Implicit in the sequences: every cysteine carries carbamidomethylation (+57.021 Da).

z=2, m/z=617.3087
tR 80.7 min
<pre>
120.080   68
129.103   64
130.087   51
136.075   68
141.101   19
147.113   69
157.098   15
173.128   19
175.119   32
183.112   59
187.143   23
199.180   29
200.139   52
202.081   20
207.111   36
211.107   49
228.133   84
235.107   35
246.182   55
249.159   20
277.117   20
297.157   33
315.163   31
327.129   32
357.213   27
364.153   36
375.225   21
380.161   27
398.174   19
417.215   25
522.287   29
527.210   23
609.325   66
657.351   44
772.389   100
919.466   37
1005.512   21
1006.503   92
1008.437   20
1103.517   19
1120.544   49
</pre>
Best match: INSFYSFEVK (99%)
PTMs: none
Calculated mass: 1232.6077 Da
Intensity explained: 77%
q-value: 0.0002
Organism: Rattus norvegicus
Precursor neutral mass: 1232.603 Da
Order taken from the database: none
Fragment annotation: 147.113 [y1+], 246.182 [y2+], 375.225 [y3+], 522.287 [y4+], 609.325 [y5+], 772.389 [y6+], 919.466 [y7+], 1006.503 [y8+], 1120.544 [y9+], 228.133 [b2+], 315.163 [b3+], 129.103 [y1-H2O+], 130.087 [y1-NH3+], 357.213 [y3-H2O+], 1103.517 [y9-NH3+], 211.107 [b2-NH3+], 297.157 [b3-H2O+], 200.139 [a2+], 202.081 [int NS], 207.111 [int SF-CO], 235.107 [int SF], 277.117 [int FE], 364.153 [int SFE], 380.161 [int SFY-H2O], 398.174 [int SFY], 120.080 [Imm-F], 136.075 [Imm-Y]

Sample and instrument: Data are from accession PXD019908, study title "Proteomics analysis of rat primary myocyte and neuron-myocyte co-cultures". The analysed material came from Rattus norvegicus. Sample conditions: material: neonatal cardiomyocyte and sympathetic neuron co-culture cells; treatment: co-culture with sympathetic stellate neurons. The protease used was trypsin. Measured on Q Exactive.